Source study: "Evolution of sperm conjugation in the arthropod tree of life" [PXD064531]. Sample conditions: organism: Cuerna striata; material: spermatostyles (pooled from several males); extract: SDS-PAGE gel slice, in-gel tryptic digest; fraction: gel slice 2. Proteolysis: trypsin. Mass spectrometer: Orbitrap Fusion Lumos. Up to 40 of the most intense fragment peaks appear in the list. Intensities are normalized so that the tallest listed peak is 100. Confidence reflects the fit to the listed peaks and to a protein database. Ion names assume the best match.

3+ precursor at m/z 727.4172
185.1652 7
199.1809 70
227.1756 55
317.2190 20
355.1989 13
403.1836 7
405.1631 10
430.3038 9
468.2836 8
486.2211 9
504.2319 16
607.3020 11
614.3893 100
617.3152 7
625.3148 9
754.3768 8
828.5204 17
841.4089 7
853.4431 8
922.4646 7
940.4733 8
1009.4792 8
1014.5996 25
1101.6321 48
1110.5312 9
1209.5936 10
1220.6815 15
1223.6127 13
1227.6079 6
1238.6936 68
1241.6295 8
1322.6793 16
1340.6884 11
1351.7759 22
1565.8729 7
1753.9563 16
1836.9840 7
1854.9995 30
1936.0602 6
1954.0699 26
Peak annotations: 317.2190 (y3 +GIK) | 430.3038 (y4 +I) | 614.3893 (y6 +PS) | 828.5204 (y8 +TI) | 1014.5996 (y9 +W) | 1101.6321 (y10 +S) | 1238.6936 (y11 +H) | 1351.7759 (y12 +I) | 1565.8729 (y14 +DV) | 1753.9563 (y16 +ST) | 1854.9995 (y17 +T) | 1954.0699 (y18 +V) | 227.1756 (b2 +IL) | 1220.6815 (y11-H2O) | 1836.9840 (y17-H2O) | 1936.0602 (y18-H2O) | 199.1809 (a2) | 355.1989 (int PSIG) | 403.1836 (int STDV) | 405.1631 (int TSTD) | 468.2836 (int PSIGI)
Top hit: ILVTSTDVIHSWTIPSIGIK, confident
Mods: none
Formula: C101H166N24O29
Share of listed intensity explained: 77%
Cleavages seen: 12 of 19
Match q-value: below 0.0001
Source protein: Cytochrome c oxidase subunit 2 (COII, A0A089VEW1)
Protein positions: 152-171
Observed mass: 2179.230 Da
Stretches of unproven order: S5-T6, D7-V8, T13-I14, P15-S16, G18-K20